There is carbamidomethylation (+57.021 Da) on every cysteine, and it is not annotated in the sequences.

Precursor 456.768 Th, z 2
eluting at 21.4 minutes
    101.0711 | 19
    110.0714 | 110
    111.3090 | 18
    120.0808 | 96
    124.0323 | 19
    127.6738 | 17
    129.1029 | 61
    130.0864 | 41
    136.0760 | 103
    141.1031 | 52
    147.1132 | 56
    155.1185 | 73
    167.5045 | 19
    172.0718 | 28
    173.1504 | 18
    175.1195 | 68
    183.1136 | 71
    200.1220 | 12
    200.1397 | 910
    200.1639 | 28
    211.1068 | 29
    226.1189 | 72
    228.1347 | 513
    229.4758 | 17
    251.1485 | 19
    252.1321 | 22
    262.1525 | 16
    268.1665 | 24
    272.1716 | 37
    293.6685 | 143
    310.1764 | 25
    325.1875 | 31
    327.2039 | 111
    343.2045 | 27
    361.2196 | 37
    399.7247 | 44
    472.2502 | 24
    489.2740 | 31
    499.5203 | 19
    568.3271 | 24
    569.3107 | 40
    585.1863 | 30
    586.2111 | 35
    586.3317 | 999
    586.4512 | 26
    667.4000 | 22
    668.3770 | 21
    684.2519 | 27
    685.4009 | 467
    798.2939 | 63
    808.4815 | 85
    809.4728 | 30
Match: NIVPQVSR (0.99)
Chemical formula: C39H69N13O12 | Monoisotopic mass: 911.5189 Da | Intensity explained: 73% | Cleavages seen: 6 of 7 | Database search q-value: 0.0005 | Precursor neutral mass: 911.521 Da | Stretches of unproven order: N1-I2
Peak assignments: y1 175.12; y2 262.15; y3 361.22; y4 489.27; y5 586.33; y5^2 293.67; y6 685.40; y6^2 343.20; b2 228.13; b3 327.20; y4-NH3 472.25; y5-H2O 568.33; y5-NH3 569.31; y6-NH3 668.38; b2-NH3 211.11; b3-NH3 310.18; a2 200.14; PQ internal 226.12; VPQ internal 325.19; imm. Q 101.07

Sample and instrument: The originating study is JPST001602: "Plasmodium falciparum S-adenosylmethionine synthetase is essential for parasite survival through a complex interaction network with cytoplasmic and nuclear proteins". Experimental condition: organism: Plasmodium falciparum; strain: NF54; extract: streptavidin pull-down of biotinylated proteins; method: nanoLC-MS/MS Orbitrap Exploris 480 DDA positive mode. The peptides come from proteins digested with trypsin. Dissociation method: HCD.